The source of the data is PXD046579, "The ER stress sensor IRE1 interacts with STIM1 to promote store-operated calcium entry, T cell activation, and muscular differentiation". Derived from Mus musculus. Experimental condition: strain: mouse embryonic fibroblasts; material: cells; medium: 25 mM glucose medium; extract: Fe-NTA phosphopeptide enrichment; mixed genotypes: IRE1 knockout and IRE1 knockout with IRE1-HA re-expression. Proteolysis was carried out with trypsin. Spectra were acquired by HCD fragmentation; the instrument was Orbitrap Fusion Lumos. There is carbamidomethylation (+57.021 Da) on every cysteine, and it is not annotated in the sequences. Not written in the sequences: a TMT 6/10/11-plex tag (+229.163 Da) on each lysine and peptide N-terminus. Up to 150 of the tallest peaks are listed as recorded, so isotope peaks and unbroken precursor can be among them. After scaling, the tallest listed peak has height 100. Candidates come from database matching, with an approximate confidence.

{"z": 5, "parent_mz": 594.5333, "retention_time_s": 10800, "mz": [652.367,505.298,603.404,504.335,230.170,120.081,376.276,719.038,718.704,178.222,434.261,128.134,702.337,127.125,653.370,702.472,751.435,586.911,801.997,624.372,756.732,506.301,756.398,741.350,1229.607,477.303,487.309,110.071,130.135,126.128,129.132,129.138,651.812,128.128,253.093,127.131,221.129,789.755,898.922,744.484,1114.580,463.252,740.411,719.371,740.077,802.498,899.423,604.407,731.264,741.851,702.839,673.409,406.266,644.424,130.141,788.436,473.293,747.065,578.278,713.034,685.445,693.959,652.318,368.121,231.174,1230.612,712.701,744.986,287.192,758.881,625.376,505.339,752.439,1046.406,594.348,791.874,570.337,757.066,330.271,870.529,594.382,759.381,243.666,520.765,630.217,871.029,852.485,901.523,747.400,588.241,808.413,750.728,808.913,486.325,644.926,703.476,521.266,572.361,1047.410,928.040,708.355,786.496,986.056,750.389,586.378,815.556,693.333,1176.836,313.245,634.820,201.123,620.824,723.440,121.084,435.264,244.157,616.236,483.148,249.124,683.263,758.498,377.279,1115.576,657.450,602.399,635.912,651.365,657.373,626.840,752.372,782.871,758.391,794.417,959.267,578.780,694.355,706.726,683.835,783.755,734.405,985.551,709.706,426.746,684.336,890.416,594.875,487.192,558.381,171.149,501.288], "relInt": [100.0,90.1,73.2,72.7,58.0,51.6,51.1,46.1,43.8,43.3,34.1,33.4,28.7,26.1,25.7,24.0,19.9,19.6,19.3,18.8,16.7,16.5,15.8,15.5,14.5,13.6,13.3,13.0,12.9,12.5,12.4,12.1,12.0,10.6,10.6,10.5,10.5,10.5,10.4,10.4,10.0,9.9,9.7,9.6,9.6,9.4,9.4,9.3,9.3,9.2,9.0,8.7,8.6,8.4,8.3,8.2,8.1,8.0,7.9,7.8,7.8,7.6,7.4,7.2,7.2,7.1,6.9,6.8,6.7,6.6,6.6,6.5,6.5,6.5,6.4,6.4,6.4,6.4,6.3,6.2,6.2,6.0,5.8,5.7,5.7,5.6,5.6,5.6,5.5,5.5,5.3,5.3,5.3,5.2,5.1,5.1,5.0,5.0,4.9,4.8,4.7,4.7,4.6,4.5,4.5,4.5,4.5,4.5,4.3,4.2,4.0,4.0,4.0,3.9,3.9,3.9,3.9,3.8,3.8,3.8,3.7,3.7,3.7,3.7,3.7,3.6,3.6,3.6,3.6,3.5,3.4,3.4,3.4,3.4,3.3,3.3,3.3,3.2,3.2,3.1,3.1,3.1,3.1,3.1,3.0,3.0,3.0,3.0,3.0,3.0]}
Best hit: GFAFVTFDDHDTVDKIVVQK (confidence 99%)
Matched intensity: 78%; Neutral mass: 2967.630 Da
Marked peaks: 376.276 [y1] | 504.335 [y2] | 603.404 [y3] | 702.472 [y4] | 815.556 [y5] | 586.911 [y6 2+] | 644.424 [y7 2+] | 693.959 [y8 2+] | 744.484 [y9 2+] | 801.997 [y10 2+] | 870.529 [y11 2+] | 928.040 [y12 2+] | 985.551 [y13 2+] | 657.373 [y13 3+] | 740.077 [y15 3+] | 287.192 [b1] | 434.261 [b2] | 505.298 [b3] | 652.367 [b4] | 751.435 [b5] | 852.485 [b6] | 1114.580 [b8] | 1229.607 [b9] | 683.835 [b10 2+] | 741.350 [b11 2+] | 791.874 [b12 2+] | 898.922 [b14 2+] | 718.704 [b15 3+] | 756.398 [b16 3+] | 486.325 [y2-H2O] | 487.309 [y2-NH3] | 244.157 [y2-NH3 2+] | 586.378 [y3-NH3] | 685.445 [y4-NH3] | 635.912 [y7-NH3 2+] | 782.871 [b12-H2O 2+] | 406.266 [a2] | 477.303 [a3] | 624.372 [a4] | 723.440 [a5] | 201.123 [VT internal] | 221.129 [TF-CO internal] | 249.124 [TF internal] | 253.093 [DH internal] | 368.121 [DDH internal] | 473.293 [DK internal] | 483.148 [DDHD internal] | 572.361 [VDK internal] | 673.409 [TVDK internal] | 110.071 [imm. H] | 120.081 [imm. F] | 230.170 [tag ion] | 126.128 [reporter ion] | 127.125 [reporter ion] | 127.131 [reporter ion] | 128.128 [reporter ion] | 128.134 [reporter ion] | 129.132 [reporter ion] | 129.138 [reporter ion] | 130.135 [reporter ion] | 130.141 [reporter ion] | 121.084 [imm. F isotope] | 231.174 [tag ion isotope] | 377.279 [y1 isotope] | 435.264 [b2 isotope] | 505.339 [y2 isotope] | 506.301 [b3 isotope] | 604.407 [y3 isotope] | 625.376 [a4 isotope] | 644.926 [y7 2+ isotope] | 653.370 [b4 isotope] | 684.336 [b10 2+ isotope] | 703.476 [y4 isotope] | 719.038 [b15 3+ isotope] | 719.371 [b15 3+ 2nd isotope] | 740.411 [y15 3+ isotope] | 741.851 [b11 2+ isotope] | 744.986 [y9 2+ isotope] | 752.439 [b5 isotope] | 756.732 [b16 3+ isotope] | 757.066 [b16 3+ 2nd isotope] | 802.498 [y10 2+ isotope] | 871.029 [y11 2+ isotope] | 899.423 [b14 2+ isotope] | 986.056 [y13 2+ isotope] | 1115.576 [b8 isotope] | 1230.612 [b9 isotope]